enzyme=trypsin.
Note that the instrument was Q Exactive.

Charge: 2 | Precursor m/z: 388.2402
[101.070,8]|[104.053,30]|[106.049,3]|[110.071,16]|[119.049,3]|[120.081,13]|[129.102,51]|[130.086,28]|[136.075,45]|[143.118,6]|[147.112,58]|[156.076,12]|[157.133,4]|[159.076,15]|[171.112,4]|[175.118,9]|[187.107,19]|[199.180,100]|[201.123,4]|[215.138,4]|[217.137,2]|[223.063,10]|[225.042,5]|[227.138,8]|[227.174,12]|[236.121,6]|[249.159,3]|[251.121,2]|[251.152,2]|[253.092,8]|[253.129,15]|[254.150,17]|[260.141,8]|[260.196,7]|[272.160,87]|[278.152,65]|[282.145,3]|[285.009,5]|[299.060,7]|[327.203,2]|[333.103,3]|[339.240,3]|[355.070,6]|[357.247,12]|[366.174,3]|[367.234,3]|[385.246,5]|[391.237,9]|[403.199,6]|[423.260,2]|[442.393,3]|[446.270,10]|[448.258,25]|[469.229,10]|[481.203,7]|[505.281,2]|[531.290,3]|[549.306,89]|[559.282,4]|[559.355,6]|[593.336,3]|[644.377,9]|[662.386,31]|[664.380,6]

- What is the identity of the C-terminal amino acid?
  It is lysine (K).

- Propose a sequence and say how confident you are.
  LLTGLMK
Certainty: confident
Other candidates: none found

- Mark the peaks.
  147.112,y1
278.152,y2
391.237,y3
448.258,y4
549.306,y5
662.386,y6
227.174,b2
385.246,b4
129.102,y1-H2O
130.086,y1-NH3
260.141,y2-H2O
531.290,y5-H2O
644.377,y6-H2O
367.234,b4-H2O
199.180,a2
357.247,a4
143.118,internal GL-CO
159.076,internal TG
171.112,internal GL
215.138,internal LT
254.150,internal LTG-H2O
272.160,internal LTG
403.199,internal TGLM
104.053,imm M

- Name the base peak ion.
  The peak at m/z 199.180 belongs to a2, i.e. the first 2 residues (LL), charge 1+, minus CO.

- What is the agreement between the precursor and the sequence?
  Referenced to the computed m/z of 388.2409, the error is -1.9 ppm.

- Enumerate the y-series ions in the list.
  y1, y2, y3, y4, y5 and y6.

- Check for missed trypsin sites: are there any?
  The peptide contains none.